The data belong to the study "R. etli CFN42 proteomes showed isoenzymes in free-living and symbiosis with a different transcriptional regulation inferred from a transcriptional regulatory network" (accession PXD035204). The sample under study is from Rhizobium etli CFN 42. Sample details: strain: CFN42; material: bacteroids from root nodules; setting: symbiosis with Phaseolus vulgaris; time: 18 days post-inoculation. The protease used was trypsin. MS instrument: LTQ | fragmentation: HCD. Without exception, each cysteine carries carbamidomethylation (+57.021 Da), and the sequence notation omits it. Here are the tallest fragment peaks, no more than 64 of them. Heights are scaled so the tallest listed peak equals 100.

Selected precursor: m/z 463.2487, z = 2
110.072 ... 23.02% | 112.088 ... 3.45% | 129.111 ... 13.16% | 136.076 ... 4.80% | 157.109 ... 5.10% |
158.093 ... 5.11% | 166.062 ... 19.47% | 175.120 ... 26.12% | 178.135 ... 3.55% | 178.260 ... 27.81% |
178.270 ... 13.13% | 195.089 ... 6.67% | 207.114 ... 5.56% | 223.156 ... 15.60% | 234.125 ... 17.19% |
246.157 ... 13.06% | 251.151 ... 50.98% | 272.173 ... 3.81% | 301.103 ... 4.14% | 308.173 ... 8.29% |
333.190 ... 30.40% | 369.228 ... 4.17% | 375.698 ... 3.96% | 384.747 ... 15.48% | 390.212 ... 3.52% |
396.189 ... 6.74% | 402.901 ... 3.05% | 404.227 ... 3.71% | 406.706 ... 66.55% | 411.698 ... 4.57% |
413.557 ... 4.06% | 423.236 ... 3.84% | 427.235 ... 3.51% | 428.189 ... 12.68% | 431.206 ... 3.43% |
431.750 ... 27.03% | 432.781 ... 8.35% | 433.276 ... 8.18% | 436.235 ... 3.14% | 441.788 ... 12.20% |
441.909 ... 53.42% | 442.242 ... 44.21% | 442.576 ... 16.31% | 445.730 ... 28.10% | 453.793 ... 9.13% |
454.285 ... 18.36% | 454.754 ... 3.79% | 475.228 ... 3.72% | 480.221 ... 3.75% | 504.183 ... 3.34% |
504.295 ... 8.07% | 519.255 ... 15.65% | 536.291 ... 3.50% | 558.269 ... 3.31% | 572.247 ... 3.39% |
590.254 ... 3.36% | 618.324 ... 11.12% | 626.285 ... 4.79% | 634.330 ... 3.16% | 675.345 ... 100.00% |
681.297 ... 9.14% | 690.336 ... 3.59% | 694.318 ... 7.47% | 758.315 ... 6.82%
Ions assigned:
| m/z | ion |
|---|---|
| 175.120 | y1 +R |
| 333.190 | y3 +TG |
| 519.255 | y5 +AD |
| 618.324 | y6 +V |
| 675.345 | y7 +G |
| 406.706 | y8 2+ +H |
| 251.151 | b2 +LH |
| 308.173 | b3 +G |
| 157.109 | y1-H2O |
| 158.093 | y1-NH3 |
| 223.156 | a2 |
| 195.089 | int(HG) |
| 110.072 | immonium H |
| 112.088 | immonium R-NH3 |
Leading candidate: LHGVADTGR, firm
Elemental formula: C38H64N14O13
Calculated mass: 924.4777 Da
Precursor mass error: +5.5 ppm
Matched intensity: 42%
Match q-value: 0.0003
Precursor neutral mass: 924.483 Da
Order not shown by the fragments: A5-D6, T7-G8